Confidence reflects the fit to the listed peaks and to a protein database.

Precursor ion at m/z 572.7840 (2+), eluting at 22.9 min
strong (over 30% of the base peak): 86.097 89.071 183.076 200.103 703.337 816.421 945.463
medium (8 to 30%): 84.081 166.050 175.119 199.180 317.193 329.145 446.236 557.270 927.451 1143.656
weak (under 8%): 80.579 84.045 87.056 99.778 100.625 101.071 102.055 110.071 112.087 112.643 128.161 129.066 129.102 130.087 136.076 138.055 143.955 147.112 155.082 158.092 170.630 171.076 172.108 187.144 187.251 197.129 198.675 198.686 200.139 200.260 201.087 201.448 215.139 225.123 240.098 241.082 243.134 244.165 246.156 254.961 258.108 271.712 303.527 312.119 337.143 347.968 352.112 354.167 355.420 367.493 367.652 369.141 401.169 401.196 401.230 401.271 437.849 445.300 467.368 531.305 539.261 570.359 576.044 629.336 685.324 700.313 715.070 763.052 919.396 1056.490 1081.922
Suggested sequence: AQELEQEAAR 99%
Chemical formula: C46H77N15O19
Calculated monoisotopic mass: 1143.5520 Da
Mass error: +1.2 ppm
Explained intensity: 70%
Bonds covered: 7 of 9
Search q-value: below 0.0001
From protein: Septin-7.2 (G4VAK1)
Location: 434-443
Protein's organism: Schistosoma mansoni
Neutral mass: 1143.553 Da
Order not shown by the fragments: A1-Q2, E5-Q6
Explained peaks:
* 84.05 = imm E-H2O
* 86.10 = imm L/I
* 101.07 = imm Q
* 102.06 = imm E
* 112.09 = imm R-NH3
* 158.09 = y1-NH3
* 172.11 = a2
* 175.12 = y1
* 183.08 = b2-NH3
* 200.10 = b2
* 201.09 = internal EA
* 215.14 = internal EL-CO
* 225.12 = internal EL-H2O
* 240.10 = internal QE-H2O
* 243.13 = internal EL
* 246.16 = y2
* 258.11 = internal QE
* 312.12 = b3-NH3
* 317.19 = y3
* 329.15 = b3
* 446.24 = y4
* 557.27 = y5-NH3
* 685.32 = y6-H2O
* 703.34 = y6
* 816.42 = y7
* 927.45 = y8-H2O
* 945.46 = y8
* 1056.49 = y9-NH3

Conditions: The specimen is from Schistosoma mansoni. Sample conditions: material: esophageal fragment; time: adult, 45 days after mouse infection. Protease: trypsin.